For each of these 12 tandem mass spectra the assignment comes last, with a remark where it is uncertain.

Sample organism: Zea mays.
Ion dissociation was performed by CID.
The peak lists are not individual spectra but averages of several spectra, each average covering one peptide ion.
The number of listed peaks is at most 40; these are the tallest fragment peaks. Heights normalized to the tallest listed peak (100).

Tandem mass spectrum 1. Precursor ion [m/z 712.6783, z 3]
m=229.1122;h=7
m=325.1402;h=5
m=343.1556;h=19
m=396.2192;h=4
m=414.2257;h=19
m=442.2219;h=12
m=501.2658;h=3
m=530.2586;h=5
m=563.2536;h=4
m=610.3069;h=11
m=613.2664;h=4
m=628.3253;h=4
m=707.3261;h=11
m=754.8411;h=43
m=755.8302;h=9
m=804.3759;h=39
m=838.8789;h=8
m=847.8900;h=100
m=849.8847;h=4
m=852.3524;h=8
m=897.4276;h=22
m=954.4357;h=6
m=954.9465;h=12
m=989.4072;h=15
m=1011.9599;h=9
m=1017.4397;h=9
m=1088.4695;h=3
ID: LDNVSVSPVHVHSSDADTEK [0.99]
Ions assigned:
* 847.8900 = y16++
* 754.8411 = y14++
* 804.3759 = y15++
* 897.4276 = y17++
* 343.1556 = b3
* 414.2257 = a4
* 989.4072 = y9
* 442.2219 = b4
* 954.9465 = y18++ M+1
* 610.3069 = b6-H2O
* 1011.9599 = y19++
* 838.8789 = y16-H2O++
* 852.3524 = y8
* 229.1122 = b2
* 954.4357 = y18++
* 325.1402 = b3-H2O
* 628.3253 = b6
* 613.2664 = y11++
* 563.2536 = y5
* 1088.4695 = y10

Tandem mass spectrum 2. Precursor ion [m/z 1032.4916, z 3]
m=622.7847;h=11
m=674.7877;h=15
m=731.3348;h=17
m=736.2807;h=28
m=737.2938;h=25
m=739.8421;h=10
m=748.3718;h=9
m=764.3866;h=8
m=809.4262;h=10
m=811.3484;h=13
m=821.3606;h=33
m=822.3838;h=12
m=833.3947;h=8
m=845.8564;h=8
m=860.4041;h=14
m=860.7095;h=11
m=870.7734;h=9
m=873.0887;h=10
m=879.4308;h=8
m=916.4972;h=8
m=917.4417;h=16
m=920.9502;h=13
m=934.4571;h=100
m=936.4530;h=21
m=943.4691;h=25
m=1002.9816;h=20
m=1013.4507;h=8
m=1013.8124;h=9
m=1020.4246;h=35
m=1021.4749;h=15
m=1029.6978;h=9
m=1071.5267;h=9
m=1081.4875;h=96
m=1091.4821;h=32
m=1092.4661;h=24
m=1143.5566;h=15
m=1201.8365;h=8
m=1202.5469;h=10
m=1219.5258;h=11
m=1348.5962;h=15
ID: IFTGSWEIPPIFSC(cam)LQQAGNIDDAEMR [0.90]
Ions assigned:
* 934.4571 = b8
* 1081.4875 = y19++
* 1020.4246 = y9
* 821.3606 = b7
* 1091.4821 = y10
* 736.2807 = y6
* 737.2938 = y6 M+1
* 1219.5258 = y11
* 1202.5469 = y21++
* 845.8564 = y15-NH3++

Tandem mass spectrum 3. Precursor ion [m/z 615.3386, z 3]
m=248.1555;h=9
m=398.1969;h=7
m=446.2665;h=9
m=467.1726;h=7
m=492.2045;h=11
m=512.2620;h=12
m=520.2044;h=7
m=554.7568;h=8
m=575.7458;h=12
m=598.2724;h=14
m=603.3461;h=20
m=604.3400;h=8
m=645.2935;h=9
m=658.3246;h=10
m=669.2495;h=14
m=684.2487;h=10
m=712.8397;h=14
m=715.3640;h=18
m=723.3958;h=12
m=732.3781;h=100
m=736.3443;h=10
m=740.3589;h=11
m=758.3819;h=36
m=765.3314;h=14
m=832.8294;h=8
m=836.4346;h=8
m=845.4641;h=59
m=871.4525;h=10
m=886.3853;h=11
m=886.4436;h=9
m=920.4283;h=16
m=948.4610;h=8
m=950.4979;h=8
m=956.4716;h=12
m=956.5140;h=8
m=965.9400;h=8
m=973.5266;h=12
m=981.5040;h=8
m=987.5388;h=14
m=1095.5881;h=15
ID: IDLTSLDIQLENQLTK [0.90]
Ions assigned:
* 732.3781 = y6
* 845.4641 = y7
* 758.3819 = b7
* 603.3461 = y5
* 715.3640 = y6-NH3
* 1095.5881 = b10-NH3
* 512.2620 = b5-H2O
* 973.5266 = y8
* 740.3589 = b7-H2O
* 871.4525 = b8
* 248.1555 = y2
* 604.3400 = y5 M+1
* 956.5140 = y8-NH3
* 981.5040 = b9-H2O

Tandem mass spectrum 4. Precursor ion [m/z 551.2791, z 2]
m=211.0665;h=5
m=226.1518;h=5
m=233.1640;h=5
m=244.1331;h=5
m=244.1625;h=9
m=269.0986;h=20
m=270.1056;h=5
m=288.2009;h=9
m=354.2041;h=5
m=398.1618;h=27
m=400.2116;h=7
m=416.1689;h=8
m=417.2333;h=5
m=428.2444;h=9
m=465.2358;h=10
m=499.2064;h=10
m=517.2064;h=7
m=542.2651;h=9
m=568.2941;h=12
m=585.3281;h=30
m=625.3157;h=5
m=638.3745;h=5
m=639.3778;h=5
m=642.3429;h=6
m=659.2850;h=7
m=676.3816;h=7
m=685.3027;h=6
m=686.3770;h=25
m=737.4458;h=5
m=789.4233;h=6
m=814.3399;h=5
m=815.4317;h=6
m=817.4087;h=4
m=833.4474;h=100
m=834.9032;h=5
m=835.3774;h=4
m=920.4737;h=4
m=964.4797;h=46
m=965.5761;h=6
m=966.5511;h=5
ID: HMFTPAELR [0.99]
Ions assigned:
* 833.4474 = y7
* 964.4797 = y8
* 585.3281 = y5
* 398.1618 = b3-H2O
* 686.3770 = y6
* 269.0986 = b2
* 568.2941 = y5-NH3
* 499.2064 = b4-H2O
* 288.2009 = y2
* 542.2651 = p-H2O++
* 416.1689 = b3
* 400.2116 = y3-NH3
* 517.2064 = b4
* 685.3027 = b6
* 815.4317 = y7-H2O
* 270.1056 = b2 M+1
* 417.2333 = y3
* 814.3399 = b7

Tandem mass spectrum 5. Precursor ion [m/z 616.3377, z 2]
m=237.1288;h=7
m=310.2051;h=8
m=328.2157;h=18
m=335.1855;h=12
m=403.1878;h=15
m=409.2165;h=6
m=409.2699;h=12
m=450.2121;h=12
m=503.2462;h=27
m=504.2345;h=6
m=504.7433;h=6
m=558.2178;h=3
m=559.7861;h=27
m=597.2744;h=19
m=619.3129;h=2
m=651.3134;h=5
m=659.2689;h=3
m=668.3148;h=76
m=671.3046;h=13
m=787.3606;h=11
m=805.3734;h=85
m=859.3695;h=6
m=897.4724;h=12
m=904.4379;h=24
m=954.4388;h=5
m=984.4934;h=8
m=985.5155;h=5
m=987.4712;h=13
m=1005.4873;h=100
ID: IITVHAFDSTK [0.99]
Ions assigned:
* 1005.4873 = y9
* 805.3734 = y7
* 668.3148 = y6
* 559.7861 = y10++
* 503.2462 = y9++
* 904.4379 = y8
* 597.2744 = y5
* 328.2157 = b3
* 403.1878 = y7++
* 987.4712 = y9-H2O
* 450.2121 = y4
* 897.4724 = b8
* 409.2699 = b4-H2O
* 335.1855 = y3
* 787.3606 = y7-H2O
* 984.4934 = b9
* 310.2051 = b3-H2O
* 237.1288 = int VH
* 409.2165 = int TVHA

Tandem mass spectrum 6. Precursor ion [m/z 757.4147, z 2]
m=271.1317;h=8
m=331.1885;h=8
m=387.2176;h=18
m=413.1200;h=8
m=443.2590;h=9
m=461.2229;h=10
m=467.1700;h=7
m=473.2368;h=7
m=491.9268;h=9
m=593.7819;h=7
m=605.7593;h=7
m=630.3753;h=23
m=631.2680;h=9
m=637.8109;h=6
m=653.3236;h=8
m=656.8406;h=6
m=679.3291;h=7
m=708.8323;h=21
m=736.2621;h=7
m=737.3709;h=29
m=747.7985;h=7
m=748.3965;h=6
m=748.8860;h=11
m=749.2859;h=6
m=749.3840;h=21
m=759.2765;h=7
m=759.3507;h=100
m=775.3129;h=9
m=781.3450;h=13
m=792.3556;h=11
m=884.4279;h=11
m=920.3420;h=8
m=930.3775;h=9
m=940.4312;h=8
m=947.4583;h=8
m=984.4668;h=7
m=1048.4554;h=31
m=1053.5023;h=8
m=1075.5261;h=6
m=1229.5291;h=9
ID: KLAEDNNVPLSSVK [0.60]
Ions assigned:
* 630.3753 = y6
* 748.8860 = p-NH3++
* 884.4279 = b8
* 653.3236 = b6-H2O
* 748.3965 = p-H2O++

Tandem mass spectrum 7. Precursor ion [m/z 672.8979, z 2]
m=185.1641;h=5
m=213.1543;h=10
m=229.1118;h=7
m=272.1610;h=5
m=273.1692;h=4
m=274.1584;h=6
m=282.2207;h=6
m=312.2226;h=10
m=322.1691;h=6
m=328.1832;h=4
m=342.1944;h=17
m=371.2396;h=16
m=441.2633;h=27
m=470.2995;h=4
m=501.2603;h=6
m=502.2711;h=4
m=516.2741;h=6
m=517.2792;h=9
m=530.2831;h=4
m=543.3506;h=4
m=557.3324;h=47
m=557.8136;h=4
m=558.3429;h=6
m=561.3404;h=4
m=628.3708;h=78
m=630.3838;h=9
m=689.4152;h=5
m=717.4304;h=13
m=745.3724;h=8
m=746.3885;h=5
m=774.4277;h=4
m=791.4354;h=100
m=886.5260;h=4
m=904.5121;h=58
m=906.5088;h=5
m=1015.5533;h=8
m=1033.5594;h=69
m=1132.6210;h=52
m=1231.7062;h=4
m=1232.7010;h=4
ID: IVVELYASVVPR [0.99]
Ions assigned:
* 791.4354 = y7
* 628.3708 = y6
* 1033.5594 = y9
* 904.5121 = y8
* 1132.6210 = y10
* 557.3324 = y5
* 441.2633 = b4
* 342.1944 = int VEL
* 371.2396 = y3
* 312.2226 = b3
* 213.1543 = b2
* 517.2792 = y9++
* 1015.5533 = y9-H2O
* 229.1118 = int VE
* 558.3429 = y5 M+1
* 185.1641 = a2
* 272.1610 = y2
* 1232.7010 = y11 M+1
* 886.5260 = y8-H2O
* 328.1832 = int VVE
* 1231.7062 = y11
* 557.8136 = y10-H2O++
* 470.2995 = y4

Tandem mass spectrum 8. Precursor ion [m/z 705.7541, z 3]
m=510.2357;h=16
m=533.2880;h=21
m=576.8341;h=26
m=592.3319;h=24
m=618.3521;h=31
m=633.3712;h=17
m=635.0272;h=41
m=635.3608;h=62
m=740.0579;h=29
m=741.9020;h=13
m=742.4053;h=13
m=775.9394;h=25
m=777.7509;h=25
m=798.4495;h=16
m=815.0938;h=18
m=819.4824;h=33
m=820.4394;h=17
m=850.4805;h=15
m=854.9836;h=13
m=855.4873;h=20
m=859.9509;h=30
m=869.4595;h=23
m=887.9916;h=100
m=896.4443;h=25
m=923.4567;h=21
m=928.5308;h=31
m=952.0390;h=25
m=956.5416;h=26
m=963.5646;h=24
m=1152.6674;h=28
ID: IVKPQHFLPVHGELLFLK [0.99]
Ions assigned:
* 887.9916 = y15++
* 635.3608 = y16+++ M+1
* 635.0272 = y16+++
* 819.4824 = y7
* 928.5308 = b16++
* 1152.6674 = y10
* 576.8341 = y10++
* 956.5416 = y8
* 952.0390 = y16++
* 963.5646 = b8
* 592.3319 = y15+++
* 855.4873 = b15++ M+1
* 633.3712 = y11++
* 798.4495 = b14++
* 510.2357 = int PQHF
* 850.4805 = b7
* 854.9836 = b15++
* 742.4053 = b13++ M+1
* 741.9020 = b13++

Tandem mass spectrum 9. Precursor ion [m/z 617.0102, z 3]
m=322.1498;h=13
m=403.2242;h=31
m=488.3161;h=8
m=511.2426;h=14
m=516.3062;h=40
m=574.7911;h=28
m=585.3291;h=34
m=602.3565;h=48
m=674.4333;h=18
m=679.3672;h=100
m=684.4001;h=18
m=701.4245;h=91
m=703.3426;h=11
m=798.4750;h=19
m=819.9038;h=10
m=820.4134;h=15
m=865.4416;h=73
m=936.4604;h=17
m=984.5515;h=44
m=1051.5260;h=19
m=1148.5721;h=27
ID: KVFINVPWWYLAANK [0.99]
Ions assigned:
* 679.3672 = y6
* 701.4245 = b6
* 865.4416 = y7
* 602.3565 = b5
* 984.5515 = b8
* 516.3062 = y5
* 585.3291 = b5-NH3
* 403.2242 = y4
* 574.7911 = y9++
* 1148.5721 = y9
* 798.4750 = b7
* 1051.5260 = y8
* 684.4001 = b6-NH3
* 488.3161 = b4

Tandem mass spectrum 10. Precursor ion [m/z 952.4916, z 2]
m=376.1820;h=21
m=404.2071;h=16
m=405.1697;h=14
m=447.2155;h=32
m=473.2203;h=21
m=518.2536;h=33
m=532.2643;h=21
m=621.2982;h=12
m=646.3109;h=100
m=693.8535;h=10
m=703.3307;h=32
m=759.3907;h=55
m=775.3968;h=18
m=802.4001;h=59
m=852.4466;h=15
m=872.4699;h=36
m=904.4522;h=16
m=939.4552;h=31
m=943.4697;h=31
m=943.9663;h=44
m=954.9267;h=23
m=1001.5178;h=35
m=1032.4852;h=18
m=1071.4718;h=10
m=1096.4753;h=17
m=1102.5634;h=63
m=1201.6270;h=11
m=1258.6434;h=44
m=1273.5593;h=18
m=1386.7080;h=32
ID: LFDAAQGVTELLNQEQK [0.99]
Ions assigned:
* 646.3109 = b6
* 1102.5634 = y9
* 802.4001 = b8
* 759.3907 = y6
* 943.9663 = p-NH3++
* 1258.6434 = b12
* 872.4699 = y7
* 1001.5178 = y8
* 518.2536 = b5
* 1386.7080 = y12
* 447.2155 = b4
* 703.3307 = b7
* 943.4697 = p-H2O++
* 532.2643 = y4
* 376.1820 = b3
* 1032.4852 = b10
* 404.2071 = y3
* 405.1697 = int FDAA
* 1201.6270 = y10
* 693.8535 = y12++

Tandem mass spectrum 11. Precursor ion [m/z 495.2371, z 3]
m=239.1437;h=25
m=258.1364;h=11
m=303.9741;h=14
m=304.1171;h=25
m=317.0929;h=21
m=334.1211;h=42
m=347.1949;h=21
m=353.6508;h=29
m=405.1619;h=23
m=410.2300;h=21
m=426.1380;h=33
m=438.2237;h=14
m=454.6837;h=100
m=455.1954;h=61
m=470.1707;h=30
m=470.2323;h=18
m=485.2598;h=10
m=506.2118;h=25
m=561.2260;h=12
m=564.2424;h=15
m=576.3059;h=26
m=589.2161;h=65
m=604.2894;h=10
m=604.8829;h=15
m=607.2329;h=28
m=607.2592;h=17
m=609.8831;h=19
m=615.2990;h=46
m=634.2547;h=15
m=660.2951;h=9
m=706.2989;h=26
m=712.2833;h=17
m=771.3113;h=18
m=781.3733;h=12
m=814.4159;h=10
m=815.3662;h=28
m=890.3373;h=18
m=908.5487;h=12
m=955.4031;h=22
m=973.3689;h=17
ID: HTC(cam)AHVMAMAVQK [0.90]
Ions assigned:
* 454.6837 = b8++
* 589.2161 = b5-H2O
* 334.1211 = int MAM
* 470.1707 = b4
* 353.6508 = b6++
* 607.2329 = b5
* 576.3059 = y5
* 706.2989 = b6
* 304.1171 = b5++
* 258.1364 = y2-NH3

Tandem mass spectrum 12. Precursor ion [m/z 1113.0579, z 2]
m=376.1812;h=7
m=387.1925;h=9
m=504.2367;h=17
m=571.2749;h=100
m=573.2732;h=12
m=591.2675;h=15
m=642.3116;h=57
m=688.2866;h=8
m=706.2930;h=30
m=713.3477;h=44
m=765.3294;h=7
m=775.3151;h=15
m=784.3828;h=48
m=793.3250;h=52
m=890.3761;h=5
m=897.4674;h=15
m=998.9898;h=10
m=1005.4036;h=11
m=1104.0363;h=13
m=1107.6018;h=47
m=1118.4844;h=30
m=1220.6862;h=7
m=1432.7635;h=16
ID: LDFQSDSPDLPLLAAAPSPDR [0.99]
Ions assigned:
* 571.2749 = y5
* 642.3116 = y6
* 793.3250 = b7
* 784.3828 = y8
* 1107.6018 = y11
* 713.3477 = y7
* 1118.4844 = b10
* 706.2930 = b6
* 504.2367 = b4
* 1432.7635 = y14
* 775.3151 = b7-H2O
* 897.4674 = y9
* 591.2675 = b5
* 1104.0363 = p-H2O++
* 1005.4036 = b9
* 998.9898 = y19++
* 387.1925 = y3
* 688.2866 = b6-H2O
* 765.3294 = a7
* 376.1812 = b3
* 1220.6862 = y12
* 890.3761 = b8